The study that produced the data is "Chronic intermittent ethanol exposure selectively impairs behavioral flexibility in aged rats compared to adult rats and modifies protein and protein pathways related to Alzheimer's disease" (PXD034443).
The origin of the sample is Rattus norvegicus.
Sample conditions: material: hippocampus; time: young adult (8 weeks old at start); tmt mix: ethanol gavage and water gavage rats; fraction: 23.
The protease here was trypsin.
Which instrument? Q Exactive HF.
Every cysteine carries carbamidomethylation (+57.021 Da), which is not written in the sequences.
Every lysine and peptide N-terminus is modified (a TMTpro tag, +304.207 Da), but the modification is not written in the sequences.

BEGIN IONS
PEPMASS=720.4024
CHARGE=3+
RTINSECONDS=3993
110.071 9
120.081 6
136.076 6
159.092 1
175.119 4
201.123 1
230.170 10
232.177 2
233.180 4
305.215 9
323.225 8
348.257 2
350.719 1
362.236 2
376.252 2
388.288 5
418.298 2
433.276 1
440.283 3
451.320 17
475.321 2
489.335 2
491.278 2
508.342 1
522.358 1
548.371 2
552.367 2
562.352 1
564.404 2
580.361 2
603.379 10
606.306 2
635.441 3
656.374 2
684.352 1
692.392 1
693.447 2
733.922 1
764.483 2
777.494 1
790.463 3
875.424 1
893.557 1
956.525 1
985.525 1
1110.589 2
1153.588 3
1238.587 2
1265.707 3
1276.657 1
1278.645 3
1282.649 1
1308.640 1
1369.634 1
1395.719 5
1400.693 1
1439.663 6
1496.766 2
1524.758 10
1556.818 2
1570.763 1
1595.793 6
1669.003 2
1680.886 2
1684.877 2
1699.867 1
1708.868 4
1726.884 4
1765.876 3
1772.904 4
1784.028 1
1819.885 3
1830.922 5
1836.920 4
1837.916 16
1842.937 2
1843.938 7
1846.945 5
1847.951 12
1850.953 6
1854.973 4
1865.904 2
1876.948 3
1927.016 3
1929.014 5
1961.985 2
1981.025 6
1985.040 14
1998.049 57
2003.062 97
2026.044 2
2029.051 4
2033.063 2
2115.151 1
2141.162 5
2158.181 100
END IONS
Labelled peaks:
  305.215 intact tag
  362.236 b1
  451.320 y1
  475.321 b2
  564.404 y2
  603.379 b3
  635.441 y3
  764.483 y4
  1395.719 b10
  1496.766 a11
  1524.758 b11
  1556.818 y11
  1595.793 b12
  1680.886 a13
  1684.877 y12
  1708.868 b13
Proposed sequence: GLQGTNQQLEEALK, carrying a sodium ion in place of a proton (+21.982 Da) at an undetermined site, probability 40%
Observed mass: 2158.185 Da